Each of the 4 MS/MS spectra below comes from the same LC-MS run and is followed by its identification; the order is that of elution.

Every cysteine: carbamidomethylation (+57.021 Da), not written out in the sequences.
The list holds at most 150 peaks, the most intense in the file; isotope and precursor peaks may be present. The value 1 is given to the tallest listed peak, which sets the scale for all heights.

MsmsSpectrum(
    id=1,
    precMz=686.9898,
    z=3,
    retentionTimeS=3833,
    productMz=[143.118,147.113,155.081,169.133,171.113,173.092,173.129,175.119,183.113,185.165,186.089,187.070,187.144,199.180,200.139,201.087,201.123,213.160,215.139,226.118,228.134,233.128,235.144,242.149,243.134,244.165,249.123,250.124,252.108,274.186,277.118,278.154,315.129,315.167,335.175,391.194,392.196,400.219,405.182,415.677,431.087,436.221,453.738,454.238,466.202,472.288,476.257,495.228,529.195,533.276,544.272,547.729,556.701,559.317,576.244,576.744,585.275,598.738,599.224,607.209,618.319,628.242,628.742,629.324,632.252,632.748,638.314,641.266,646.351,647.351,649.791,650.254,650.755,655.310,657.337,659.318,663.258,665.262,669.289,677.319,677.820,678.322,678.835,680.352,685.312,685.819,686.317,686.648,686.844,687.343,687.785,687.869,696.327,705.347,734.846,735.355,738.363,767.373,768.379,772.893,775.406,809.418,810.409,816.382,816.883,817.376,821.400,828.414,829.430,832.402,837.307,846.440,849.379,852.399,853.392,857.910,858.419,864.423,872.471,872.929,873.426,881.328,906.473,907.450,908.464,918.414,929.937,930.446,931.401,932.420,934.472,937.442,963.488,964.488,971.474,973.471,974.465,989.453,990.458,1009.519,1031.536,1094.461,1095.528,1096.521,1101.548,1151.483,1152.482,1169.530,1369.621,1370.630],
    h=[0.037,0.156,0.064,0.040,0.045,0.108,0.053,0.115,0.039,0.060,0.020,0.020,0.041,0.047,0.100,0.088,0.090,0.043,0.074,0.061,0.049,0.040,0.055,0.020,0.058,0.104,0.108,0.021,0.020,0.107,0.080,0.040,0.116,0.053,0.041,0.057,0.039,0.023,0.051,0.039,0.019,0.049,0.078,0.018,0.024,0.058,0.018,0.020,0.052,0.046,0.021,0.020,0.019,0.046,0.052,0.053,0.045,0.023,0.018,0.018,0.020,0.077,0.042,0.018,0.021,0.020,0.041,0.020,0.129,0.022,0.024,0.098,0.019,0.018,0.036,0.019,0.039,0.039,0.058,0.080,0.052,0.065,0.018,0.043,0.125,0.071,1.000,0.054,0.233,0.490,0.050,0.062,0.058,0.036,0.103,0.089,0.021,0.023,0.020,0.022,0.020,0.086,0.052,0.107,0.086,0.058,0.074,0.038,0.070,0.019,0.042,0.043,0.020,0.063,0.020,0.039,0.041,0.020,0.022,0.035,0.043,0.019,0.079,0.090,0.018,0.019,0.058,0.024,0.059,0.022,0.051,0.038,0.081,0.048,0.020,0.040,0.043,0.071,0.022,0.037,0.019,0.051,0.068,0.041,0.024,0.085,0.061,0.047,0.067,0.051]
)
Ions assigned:
| m/z | ion |
|---|---|
| 147.11 | y1 +K |
| 1009.52 | y9 |
| 1169.53 | y10 +C |
| 585.28 | y10²⁺ |
| 649.79 | y11²⁺ +E |
| 1369.62 | y12 +A |
| 685.31 | y12²⁺ |
| 734.85 | y13²⁺ +V |
| 816.38 | y14²⁺ +Y |
| 872.93 | y15²⁺ +L |
| 929.94 | y16²⁺ +N |
| 201.09 | b2 +AE |
| 315.13 | b3 +N |
| 277.12 | y2-NH3 |
| 864.42 | y15-NH3²⁺ |
| 173.09 | a2 |
| 391.19 | internal-NLY |
| 685.82 | y12²⁺+i |
| 816.88 | y14²⁺+i |
| 873.43 | y15²⁺+i |
| 930.45 | y16²⁺+i |
| 1370.63 | y12+i |
Interpretation: AENLYVAECFANKGPTM[Oxidation]K [almost certain]

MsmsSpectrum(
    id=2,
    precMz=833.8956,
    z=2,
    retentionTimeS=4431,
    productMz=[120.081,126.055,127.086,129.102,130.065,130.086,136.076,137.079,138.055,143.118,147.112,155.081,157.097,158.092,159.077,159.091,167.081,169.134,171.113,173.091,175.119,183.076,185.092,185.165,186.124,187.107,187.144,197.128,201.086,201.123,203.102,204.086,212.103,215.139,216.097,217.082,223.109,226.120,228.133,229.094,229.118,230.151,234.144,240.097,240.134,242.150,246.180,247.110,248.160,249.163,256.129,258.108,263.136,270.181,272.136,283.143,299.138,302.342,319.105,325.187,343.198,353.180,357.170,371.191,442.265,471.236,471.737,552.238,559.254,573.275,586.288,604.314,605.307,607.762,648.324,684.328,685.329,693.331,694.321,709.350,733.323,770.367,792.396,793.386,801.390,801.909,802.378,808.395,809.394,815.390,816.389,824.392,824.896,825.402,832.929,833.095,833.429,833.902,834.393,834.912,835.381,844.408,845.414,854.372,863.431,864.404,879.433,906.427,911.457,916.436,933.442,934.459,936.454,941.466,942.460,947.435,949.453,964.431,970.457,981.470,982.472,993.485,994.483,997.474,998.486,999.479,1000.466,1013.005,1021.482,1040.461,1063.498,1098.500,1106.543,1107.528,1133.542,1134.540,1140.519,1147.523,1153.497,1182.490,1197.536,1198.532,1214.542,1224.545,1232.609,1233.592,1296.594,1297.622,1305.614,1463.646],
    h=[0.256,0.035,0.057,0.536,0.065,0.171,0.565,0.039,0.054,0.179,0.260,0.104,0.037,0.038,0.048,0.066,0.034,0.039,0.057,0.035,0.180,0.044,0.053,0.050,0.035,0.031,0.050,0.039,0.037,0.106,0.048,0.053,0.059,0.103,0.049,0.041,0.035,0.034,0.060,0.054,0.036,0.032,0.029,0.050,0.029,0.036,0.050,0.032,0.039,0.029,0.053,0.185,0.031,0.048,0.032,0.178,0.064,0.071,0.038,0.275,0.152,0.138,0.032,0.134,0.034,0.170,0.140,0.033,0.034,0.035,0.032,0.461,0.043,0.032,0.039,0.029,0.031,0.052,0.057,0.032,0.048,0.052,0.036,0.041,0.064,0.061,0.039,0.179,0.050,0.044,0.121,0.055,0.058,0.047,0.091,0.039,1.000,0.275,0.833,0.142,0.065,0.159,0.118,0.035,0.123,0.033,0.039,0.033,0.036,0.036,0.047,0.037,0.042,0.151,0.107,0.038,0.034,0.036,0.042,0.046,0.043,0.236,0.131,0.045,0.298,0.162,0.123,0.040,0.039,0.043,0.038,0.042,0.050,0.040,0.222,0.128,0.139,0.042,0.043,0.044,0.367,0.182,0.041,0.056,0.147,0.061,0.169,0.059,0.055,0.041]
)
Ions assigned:
| m/z | ion |
|---|---|
| 147.11 | y1 +K |
| 246.18 | y2 +V |
| 604.31 | y5 +PTC |
| 808.40 | y7 +GF |
| 879.43 | y8 +A |
| 936.45 | y9 +G |
| 993.49 | y10 +G |
| 1140.52 | y11 +M[Oxidation] |
| 1197.54 | y12 +G |
| 1296.59 | y13 +V |
| 201.09 | b2 +EA |
| 258.11 | b3 +G |
| 371.19 | b4 +I |
| 916.44 | b11 |
| 1063.50 | b12 +F |
| 129.10 | y1-H2O |
| 130.09 | y1-NH3 |
| 1133.54 | y12-CH4SO |
| 1232.61 | y13-CH4SO |
| 183.08 | b2-H2O |
| 240.10 | b3-H2O |
| 353.18 | b4-H2O |
| 173.09 | a2 |
| 343.20 | a4 |
| 833.90 | prec²⁺ |
| 242.15 | internal-AGI |
| 270.18 | internal-GIV |
| 319.11 | internal-GM[Oxidation]GG |
| 120.08 | immonium F |
| 809.39 | y7+i |
| 994.48 | y10+i |
| 1134.54 | y12-CH4SO+i |
| 1198.53 | y12+i |
Interpretation: EAGIVGM[Oxidation]GGAGFPTCVK [highly likely]

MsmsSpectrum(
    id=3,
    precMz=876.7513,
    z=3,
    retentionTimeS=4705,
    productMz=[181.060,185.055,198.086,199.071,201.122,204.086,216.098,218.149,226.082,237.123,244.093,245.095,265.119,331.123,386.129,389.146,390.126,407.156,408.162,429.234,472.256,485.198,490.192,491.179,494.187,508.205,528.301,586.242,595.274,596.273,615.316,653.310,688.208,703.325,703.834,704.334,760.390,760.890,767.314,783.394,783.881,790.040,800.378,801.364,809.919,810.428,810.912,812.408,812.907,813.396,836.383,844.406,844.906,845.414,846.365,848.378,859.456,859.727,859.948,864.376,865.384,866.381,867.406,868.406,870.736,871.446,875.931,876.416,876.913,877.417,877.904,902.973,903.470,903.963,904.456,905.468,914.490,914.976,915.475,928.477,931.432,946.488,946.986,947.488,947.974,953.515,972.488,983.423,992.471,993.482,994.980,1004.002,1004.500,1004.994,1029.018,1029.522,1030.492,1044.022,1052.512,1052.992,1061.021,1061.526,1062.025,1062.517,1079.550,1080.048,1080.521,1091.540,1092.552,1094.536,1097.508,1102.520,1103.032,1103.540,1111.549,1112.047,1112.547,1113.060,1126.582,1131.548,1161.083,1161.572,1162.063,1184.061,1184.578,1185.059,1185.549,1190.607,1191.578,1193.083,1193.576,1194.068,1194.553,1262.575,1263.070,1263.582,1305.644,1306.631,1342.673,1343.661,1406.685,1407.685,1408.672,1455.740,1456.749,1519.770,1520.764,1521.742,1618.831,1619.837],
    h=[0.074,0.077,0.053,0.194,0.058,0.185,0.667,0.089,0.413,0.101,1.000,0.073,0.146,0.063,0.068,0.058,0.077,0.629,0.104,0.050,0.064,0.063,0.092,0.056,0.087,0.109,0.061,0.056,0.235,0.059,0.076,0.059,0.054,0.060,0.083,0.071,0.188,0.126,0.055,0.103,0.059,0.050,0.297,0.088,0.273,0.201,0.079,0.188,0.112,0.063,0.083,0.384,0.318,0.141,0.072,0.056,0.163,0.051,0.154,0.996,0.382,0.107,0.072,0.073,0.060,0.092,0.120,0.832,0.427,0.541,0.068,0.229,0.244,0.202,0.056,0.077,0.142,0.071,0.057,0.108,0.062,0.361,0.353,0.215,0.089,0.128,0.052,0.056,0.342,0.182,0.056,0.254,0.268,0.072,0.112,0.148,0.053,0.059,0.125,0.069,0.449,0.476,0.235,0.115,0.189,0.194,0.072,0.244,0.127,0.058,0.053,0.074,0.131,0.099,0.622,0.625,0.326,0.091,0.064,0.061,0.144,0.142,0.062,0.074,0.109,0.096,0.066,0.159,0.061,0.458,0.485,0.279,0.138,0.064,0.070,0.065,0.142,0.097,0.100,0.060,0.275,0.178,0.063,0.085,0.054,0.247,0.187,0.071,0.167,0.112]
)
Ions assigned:
| m/z | ion |
|---|---|
| 218.15 | y2 +AK |
| 595.27 | y5 +TM[Oxidation]E |
| 767.31 | y7 +GD |
| 864.38 | y8 +P |
| 992.47 | y9 +K |
| 1091.54 | y10 +V |
| 1190.61 | y11 +V |
| 1305.64 | y12 +D |
| 1406.69 | y13 +T |
| 1519.77 | y14 +L |
| 760.39 | y14²⁺ |
| 1618.83 | y15 +V |
| 809.92 | y15²⁺ |
| 859.46 | y16²⁺ +V |
| 902.97 | y17²⁺ +S |
| 946.49 | y18²⁺ +S |
| 1004.00 | y19²⁺ +D |
| 1061.02 | y20²⁺ +N |
| 1111.55 | y21²⁺ +T |
| 1193.08 | y22²⁺ +Y |
| 244.09 | b2 +NE |
| 407.16 | b3 +Y |
| 508.21 | b4 +T |
| 201.12 | y2-NH3 |
| 703.33 | y7-CH4SO |
| 800.38 | y8-CH4SO |
| 846.37 | y8-H2O |
| 928.48 | y9-CH4SO |
| 914.49 | y18-CH4SO²⁺ |
| 1029.02 | y20-CH4SO²⁺ |
| 1052.51 | y20-NH3²⁺ |
| 1079.55 | y21-CH4SO²⁺ |
| 1103.03 | y21-NH3²⁺ |
| 1161.08 | y22-CH4SO²⁺ |
| 1184.06 | y22-H2O²⁺ |
| 1184.58 | y22-NH3²⁺ |
| 226.08 | b2-H2O |
| 389.15 | b3-H2O |
| 390.13 | b3-NH3 |
| 490.19 | b4-H2O |
| 491.18 | b4-NH3 |
| 216.10 | a2 |
| 870.74 | prec-H2O³⁺ |
| 237.12 | internal-YT-CO |
| 265.12 | internal-YT |
| 331.12 | internal-TND |
| 429.23 | internal-VLTD |
| 494.19 | internal-YTND |
| 245.10 | b2+i |
| 408.16 | b3+i |
| 596.27 | y5+i |
| 760.89 | y14²⁺+i |
| 865.38 | y8+i |
| 866.38 | y8+2i |
| 903.47 | y17²⁺+i |
| 946.99 | y18²⁺+i |
| 947.49 | y18²⁺+2i |
| 993.48 | y9+i |
| 1004.50 | y19²⁺+i |
| 1004.99 | y19²⁺+2i |
| 1029.52 | y20-CH4SO²⁺+i |
| 1061.53 | y20²⁺+i |
| 1062.03 | y20²⁺+2i |
| 1062.52 | y20²⁺+3i |
| 1080.05 | y21-CH4SO²⁺+i |
| 1092.55 | y10+i |
| 1103.54 | y21-NH3²⁺+i |
| 1112.05 | y21²⁺+i |
| 1112.55 | y21²⁺+2i |
| 1193.58 | y22²⁺+i |
| 1194.07 | y22²⁺+2i |
| 1407.69 | y13+i |
| 1520.76 | y14+i |
| 1619.84 | y15+i |
Interpretation: NEYTNDSSVVLTDVVKPGDTM[Oxidation]EAK [almost certain]

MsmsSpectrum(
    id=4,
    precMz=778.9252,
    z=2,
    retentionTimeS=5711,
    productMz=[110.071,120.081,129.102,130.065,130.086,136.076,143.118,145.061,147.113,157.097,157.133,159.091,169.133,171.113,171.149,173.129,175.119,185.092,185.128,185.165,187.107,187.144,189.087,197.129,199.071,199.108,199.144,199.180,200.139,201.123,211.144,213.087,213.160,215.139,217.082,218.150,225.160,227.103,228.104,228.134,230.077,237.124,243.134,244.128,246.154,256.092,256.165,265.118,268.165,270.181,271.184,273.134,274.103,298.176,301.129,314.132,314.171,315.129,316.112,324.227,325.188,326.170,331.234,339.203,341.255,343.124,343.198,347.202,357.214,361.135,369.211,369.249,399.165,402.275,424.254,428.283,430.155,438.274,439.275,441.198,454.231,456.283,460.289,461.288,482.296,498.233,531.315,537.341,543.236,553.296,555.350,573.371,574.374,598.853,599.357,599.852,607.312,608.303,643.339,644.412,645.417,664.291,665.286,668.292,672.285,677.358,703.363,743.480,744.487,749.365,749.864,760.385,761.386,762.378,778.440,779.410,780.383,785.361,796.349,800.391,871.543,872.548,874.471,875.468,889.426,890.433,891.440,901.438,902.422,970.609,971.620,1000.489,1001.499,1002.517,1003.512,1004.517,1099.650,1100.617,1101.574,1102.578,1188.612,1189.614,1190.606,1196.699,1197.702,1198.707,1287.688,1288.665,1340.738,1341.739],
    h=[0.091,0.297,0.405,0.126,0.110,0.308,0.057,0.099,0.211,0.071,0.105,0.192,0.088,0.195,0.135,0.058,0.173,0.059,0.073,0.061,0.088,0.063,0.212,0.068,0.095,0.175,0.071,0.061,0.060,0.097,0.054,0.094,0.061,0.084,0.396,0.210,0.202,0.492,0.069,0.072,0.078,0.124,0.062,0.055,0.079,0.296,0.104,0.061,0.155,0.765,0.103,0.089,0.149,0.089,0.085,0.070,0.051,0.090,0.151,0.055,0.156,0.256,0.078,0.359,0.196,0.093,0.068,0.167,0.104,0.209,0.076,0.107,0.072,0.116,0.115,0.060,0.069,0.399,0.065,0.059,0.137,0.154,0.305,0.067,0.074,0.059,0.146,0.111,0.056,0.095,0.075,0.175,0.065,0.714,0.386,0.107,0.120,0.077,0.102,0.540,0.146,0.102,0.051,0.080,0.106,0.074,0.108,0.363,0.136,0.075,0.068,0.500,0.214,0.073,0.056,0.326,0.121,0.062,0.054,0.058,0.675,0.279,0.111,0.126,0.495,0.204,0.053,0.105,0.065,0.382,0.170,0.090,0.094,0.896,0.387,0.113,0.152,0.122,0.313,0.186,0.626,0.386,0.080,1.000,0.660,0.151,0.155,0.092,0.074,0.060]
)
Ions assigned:
| m/z | ion |
|---|---|
| 147.11 | y1 +K |
| 218.15 | y2 +A |
| 331.23 | y3 +I |
| 402.28 | y4 +A |
| 531.32 | y5 +E |
| 703.36 | y7 +GD |
| 760.39 | y8 +G |
| 889.43 | y9 +E |
| 1002.52 | y10 +I |
| 1101.57 | y11 +V |
| 1188.61 | y12 +S |
| 1287.69 | y13 +V |
| 171.11 | b2 +IG |
| 270.18 | b3 +V |
| 369.25 | b4 +V |
| 456.28 | b5 +S |
| 555.35 | b6 +V |
| 129.10 | y1-H2O |
| 130.09 | y1-NH3 |
| 200.14 | y2-H2O |
| 201.12 | y2-NH3 |
| 438.27 | b5-H2O |
| 537.34 | b6-H2O |
| 143.12 | a2 |
| 341.26 | a4 |
| 230.08 | internal-GGD |
| 256.17 | internal-GVV |
| 314.17 | internal-EAI |
| 316.11 | internal-DEA |
| 343.20 | internal-GVVS |
| 271.18 | b3+i |
| 439.28 | b5-H2O+i |
| 761.39 | y8+i |
| 890.43 | y9+i |
| 891.44 | y9+2i |
| 1003.51 | y10+i |
| 1004.52 | y10+2i |
| 1102.58 | y11+i |
| 1189.61 | y12+i |
Interpretation: IGVVSVIEGGDEAIAK [highly likely]

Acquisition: Protein digestion was performed with trypsin.